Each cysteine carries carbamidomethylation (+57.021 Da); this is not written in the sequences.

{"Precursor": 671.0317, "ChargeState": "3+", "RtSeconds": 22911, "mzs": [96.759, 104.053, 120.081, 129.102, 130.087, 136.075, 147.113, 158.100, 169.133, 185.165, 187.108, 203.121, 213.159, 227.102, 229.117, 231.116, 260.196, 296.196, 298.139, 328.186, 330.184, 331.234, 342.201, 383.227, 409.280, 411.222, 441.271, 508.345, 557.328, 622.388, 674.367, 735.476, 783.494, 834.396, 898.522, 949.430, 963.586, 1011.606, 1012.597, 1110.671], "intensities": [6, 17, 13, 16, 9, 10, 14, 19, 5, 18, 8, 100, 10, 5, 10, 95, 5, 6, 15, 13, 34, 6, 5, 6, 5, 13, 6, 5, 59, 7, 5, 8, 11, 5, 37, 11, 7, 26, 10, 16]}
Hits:
* LPVVVGGLLDVDCGEDIIK [0.90]
Modified residues: only the fixed ones; Elemental formula: C89H151N21O29S; Theoretical neutral mass: 2010.0707 Da; Mass error: +1.3 ppm; Share of listed intensity explained: 14%; Backbone bonds with an ion: 10 of 18; Measured neutral mass: 2010.073 Da; Order taken from the database: L1-V4, L9-D10, G14-I17
Identified fragments: 147.11 [y1 +K] | 260.20 [y2 +I] | 674.37 [y6] | 834.40 [y7 +C] | 949.43 [y8 +D] | 409.28 [b4] | 508.35 [b5 +V] | 622.39 [b7 +GG] | 735.48 [b8 +L] | 963.59 [b10 +LD] | 129.10 [y1-H2O] | 130.09 [y1-NH3]
Probable co-eluting peptide: MVVLDLIPEAIK/2 at m/z 670.90, with 231.12 [b2] | 330.18 [b3] | 331.23 [y3] | 557.33 [y5] | 783.49 [y7] | 898.52 [y8] | 1011.61 [y9] | 1110.67 [y10]

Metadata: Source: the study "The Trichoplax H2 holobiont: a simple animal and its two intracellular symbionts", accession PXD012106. The sample was taken from Trichoplax sp. H2. Digestion of the proteins employed trypsin. Instrument used: Q Exactive. Fragmentation used: HCD.